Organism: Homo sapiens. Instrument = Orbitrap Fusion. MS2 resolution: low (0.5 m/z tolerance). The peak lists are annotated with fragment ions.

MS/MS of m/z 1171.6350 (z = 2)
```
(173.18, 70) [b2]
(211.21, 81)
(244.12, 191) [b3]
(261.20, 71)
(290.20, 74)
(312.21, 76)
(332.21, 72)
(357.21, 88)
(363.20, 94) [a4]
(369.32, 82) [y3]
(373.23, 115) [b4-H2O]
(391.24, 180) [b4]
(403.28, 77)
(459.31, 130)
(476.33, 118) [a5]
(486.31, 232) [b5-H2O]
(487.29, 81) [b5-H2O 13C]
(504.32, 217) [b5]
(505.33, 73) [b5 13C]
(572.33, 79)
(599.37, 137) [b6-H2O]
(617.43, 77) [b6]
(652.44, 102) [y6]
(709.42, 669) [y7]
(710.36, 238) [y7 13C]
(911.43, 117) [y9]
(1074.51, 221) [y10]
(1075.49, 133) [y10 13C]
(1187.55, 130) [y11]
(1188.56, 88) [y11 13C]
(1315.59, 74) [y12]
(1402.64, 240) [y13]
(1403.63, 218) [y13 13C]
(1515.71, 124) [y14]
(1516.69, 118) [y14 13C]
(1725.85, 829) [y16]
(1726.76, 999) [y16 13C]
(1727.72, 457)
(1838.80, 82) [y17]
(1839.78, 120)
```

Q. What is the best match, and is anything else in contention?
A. TAAFLLPILSQIYSDGPGEALR[Label:13C(6)15N(4)]
Probability: 99%

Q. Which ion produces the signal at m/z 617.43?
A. m/z 617.43 is assigned as b6, that is, the first 6 residues (TAAFLL), charge 1+.

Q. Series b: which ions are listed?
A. b2, b3, b4, b5 and b6.